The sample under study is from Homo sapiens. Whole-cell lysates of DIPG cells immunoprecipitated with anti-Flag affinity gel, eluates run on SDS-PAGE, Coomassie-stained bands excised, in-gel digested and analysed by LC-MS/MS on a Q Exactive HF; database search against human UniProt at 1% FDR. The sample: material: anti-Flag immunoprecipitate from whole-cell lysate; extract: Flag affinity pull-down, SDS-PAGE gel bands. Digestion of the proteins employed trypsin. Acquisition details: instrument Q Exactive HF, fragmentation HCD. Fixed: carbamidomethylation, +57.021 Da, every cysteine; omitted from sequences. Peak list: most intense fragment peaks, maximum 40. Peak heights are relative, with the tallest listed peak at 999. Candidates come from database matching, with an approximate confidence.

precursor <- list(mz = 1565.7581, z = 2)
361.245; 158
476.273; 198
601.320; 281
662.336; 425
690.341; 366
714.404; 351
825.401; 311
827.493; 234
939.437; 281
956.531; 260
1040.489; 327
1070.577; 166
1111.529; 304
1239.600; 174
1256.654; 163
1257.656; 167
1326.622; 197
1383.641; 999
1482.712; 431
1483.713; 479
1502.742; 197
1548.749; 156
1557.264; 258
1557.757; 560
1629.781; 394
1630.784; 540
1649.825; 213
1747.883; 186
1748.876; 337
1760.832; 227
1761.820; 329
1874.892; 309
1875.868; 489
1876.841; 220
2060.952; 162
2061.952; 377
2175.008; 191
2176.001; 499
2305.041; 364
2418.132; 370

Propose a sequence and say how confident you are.
1. LTKEEILENWNMFVGSQATNYGEDLTK: 0.99

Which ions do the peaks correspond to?
y3+ (361.245) | y4+ (476.273) | b5+ (601.320) | y6+ (662.336) | b6+ (714.404) | y7+ (825.401) | b7+ (827.493) | y8+ (939.437) | b8+ (956.531) | y9+ (1040.489) | b9+ (1070.577) | y10+ (1111.529) | y11+ (1239.600) | b10+ (1256.654) | b10+ isotope (1257.656) | y12+ (1326.622) | y13+ (1383.641) | y14+ (1482.712) | b12-H2O+ (1483.713) | precursor-NH3++ (1557.264) | precursor-NH3++ isotope (1557.757) | y15+ (1629.781) | b13-H2O+ (1630.784) | b14+ (1747.883) | b14+ isotope (1748.876) | y16+ (1760.832) | y18+ (2060.952) | y18+ isotope (2061.952) | y19+ (2175.008)

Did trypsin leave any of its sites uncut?
Yes; the enzyme missed 1, after K3.